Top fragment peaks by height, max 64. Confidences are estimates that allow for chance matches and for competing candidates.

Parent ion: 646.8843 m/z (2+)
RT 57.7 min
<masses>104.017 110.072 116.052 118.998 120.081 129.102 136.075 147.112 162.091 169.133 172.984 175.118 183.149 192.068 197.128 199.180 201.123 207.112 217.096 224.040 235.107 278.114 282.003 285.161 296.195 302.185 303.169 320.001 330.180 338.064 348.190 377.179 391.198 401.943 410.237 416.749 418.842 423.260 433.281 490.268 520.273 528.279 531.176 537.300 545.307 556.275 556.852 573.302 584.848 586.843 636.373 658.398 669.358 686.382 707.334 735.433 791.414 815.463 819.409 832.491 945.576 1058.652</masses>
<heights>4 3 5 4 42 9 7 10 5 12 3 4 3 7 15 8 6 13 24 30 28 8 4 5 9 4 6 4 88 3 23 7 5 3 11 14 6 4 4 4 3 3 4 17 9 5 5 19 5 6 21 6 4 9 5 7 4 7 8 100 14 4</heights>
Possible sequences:
* FSLLPVVNYLK (0.99)
Formula: C64H101N13O15 | Theoretical neutral mass: 1291.7540 Da | Precursor mass error: +0.0 ppm | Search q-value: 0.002
Ions assigned: 832.491 y7; 330.180 b3-H2O; 120.081 imm(F); 235.107 b2; 217.096 b2-H2O; 348.190 b3; 636.373 y5; 573.302 internal PVVNY; 537.300 y4; 197.128 internal PV; 416.749 y7 2+; 945.576 y8; 207.112 a2; 169.133 internal PV-CO; 410.237 internal PVVN; 147.112 y1; 686.382 internal PVVNYL; 129.102 y1-H2O; 296.195 internal PVV; 278.114 internal NY; 815.463 y7-NH3; 377.179 internal VNY; 136.075 imm(Y); 735.433 y6; 201.123 internal SL; 391.198 internal NYL; 1058.652 y9; 423.260 y3; 520.273 y4-NH3

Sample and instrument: Digested with trypsin. Spectra were acquired on Q Exactive HF.